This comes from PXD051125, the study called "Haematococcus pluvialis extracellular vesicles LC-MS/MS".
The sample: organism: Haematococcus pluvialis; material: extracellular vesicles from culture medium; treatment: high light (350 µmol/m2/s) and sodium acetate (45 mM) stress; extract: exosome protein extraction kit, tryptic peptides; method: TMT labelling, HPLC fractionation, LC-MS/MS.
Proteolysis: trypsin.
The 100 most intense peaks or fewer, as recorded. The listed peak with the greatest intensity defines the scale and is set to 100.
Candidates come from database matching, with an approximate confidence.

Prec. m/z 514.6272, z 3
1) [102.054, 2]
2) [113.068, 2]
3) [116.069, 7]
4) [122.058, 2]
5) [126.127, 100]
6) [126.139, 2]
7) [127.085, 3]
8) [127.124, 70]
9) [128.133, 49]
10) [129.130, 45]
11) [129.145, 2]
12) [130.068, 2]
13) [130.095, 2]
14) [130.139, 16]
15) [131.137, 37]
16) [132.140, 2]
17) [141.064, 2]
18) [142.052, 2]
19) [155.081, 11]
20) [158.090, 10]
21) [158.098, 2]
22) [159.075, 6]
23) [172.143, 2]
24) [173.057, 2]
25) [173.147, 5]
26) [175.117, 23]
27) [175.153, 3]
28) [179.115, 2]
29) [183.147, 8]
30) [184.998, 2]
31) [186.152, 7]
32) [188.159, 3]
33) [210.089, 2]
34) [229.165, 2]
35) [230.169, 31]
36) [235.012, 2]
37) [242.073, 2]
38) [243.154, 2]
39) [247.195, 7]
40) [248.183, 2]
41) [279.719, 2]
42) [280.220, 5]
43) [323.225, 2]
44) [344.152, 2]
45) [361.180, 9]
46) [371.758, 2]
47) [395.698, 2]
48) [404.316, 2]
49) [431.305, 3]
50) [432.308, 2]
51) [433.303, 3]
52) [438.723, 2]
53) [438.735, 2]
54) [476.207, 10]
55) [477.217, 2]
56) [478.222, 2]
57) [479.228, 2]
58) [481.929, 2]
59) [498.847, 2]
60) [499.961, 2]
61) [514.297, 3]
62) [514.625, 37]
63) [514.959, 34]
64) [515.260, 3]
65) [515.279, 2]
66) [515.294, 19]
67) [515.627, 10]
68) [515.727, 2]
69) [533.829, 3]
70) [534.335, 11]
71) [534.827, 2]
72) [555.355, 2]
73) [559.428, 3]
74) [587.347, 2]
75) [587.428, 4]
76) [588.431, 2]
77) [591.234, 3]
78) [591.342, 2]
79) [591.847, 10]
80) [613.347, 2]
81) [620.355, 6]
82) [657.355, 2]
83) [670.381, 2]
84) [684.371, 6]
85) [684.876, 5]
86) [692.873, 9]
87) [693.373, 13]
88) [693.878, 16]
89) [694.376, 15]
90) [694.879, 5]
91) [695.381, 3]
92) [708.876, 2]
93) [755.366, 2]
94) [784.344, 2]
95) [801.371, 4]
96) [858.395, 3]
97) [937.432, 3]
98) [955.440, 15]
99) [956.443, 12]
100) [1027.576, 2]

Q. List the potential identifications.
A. (+229.16)-K(+229.16)PGPLDDGER
Reliability: 99%

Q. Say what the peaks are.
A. 126.127 is tag reporter, 127.124 is tag reporter, 128.133 is tag reporter, 129.130 is tag reporter, 131.137 is tag reporter, 514.625 is prec^3, 514.959 is prec^3 iso1, 230.169 is whole tag, 175.117 is y1, 515.294 is prec^3 iso2, 130.139 is tag reporter, 955.440 is y9, 956.443 is y9 iso1, 515.627 is prec^3 iso3, 476.207 is y4, 158.090 is y1-17, 361.180 is y3, 684.371 is b9^2, 684.876 is b9^2 iso1, 801.371 is y7, 587.428 is b1, 591.234 is y5, 559.428 is a1, 937.432 is y9-18, 533.829 is b6^2, 858.395 is y8, 591.342 is b7^2, 344.152 is y3-17, 132.140 is tag reporter iso1, 478.222 is y9^2, 784.344 is y7-17, 588.431 is b1 iso1, 129.145 is tag reporter, 102.054 is imm(E)

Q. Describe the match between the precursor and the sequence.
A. Calculation gives m/z 514.6278, hence an error of -1.1 ppm.

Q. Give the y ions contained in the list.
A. y1, y3, y4, y5, y7, y8 and y9.